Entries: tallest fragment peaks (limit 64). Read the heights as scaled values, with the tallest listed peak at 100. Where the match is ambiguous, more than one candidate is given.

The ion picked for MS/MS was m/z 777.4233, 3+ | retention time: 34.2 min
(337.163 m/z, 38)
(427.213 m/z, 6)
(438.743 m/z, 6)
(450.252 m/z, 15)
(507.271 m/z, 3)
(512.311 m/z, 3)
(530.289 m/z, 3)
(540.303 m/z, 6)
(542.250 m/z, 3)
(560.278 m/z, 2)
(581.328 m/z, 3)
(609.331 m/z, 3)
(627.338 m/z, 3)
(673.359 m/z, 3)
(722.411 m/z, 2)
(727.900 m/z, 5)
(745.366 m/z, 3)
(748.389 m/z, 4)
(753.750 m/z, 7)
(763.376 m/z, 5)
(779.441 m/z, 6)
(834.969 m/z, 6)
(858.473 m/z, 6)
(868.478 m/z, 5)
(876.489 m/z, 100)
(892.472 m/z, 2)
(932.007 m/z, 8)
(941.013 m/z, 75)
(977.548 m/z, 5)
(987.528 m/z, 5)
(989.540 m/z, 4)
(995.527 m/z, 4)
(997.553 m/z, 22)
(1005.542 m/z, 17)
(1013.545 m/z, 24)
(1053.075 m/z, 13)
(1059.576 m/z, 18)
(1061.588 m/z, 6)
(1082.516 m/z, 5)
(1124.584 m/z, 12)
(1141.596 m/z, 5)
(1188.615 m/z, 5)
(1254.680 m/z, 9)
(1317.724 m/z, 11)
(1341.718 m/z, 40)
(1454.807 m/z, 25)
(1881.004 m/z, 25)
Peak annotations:
- b3, 337.163
- y8++, 438.743
- b4, 450.252
- y9++, 507.271
- internal PDTLL, 540.303
- y5, 581.328
- internal PDTLLS, 627.338
- internal PPTYTL, 673.359
- b13++, 727.900
- b7-H2O, 745.366
- b7, 763.376
- y7, 779.441
- y15++, 834.969
- y8-H2O, 858.473
- y8, 876.489
- y16++, 892.472
- y17-H2O++, 932.007
- y17++, 941.013
- b9, 989.540
- y9-H2O, 995.527
- y18++, 997.553
- y9, 1013.545
- y19-NH3++, 1053.075
- y19++, 1061.588
- y10-NH3, 1124.584
- y10, 1141.596
- y11, 1254.680
- b12, 1317.724
- y12, 1341.718
- y13, 1454.807
- y17, 1881.004
Best hit: AHQIPDTLLSLQHPPTYTLGK - 99%
Modified residues: none | Monoisotopic mass: 2329.2430 Da | Precursor error: +2.2 ppm | Bond coverage: 14 of 20 | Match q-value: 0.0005 | Order not shown by the fragments: A1-H2, P15-T16, Y17-K21

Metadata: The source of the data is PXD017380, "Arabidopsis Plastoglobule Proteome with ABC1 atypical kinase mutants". Species of origin: Arabidopsis thaliana. Experimental condition: strain: Col-0; time: 2.5 weeks growth; medium: soil, 16 hour photoperiod. Digestion of the proteins employed trypsin. Spectra were acquired on Q Exactive.